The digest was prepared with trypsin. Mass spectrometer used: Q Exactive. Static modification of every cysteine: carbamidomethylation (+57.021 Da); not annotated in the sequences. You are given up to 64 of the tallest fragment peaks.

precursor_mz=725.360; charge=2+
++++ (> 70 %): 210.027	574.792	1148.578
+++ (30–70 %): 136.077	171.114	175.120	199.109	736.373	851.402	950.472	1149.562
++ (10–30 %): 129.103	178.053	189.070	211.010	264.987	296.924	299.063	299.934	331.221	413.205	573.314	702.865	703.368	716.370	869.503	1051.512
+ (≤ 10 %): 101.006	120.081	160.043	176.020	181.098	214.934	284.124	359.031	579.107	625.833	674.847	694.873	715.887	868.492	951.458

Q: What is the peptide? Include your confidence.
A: MGIPTVDYGNNIR, probability 99%

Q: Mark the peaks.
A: y10 = 1148.578 | y10++ = 574.792 | y7 = 851.402 | y8 = 950.472 | y6 = 736.373 | internal-GI = 171.114 | y1 = 175.120 | internal-PT = 199.109 | immonium Y = 136.077 | y9 = 1051.512 | b2 = 189.070 | y5 = 573.314 | internal-PTVD = 413.205 | internal-PT-H2O = 181.098

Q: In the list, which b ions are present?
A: b2.

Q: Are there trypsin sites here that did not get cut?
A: Count: 0.

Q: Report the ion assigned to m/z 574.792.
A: Assignment for m/z 574.792: y10++, i.e. the last 10 residues (PTVDYGNNIR), charge 2+.

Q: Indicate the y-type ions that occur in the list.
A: y1, y5, y6, y7, y8, y9 and y10.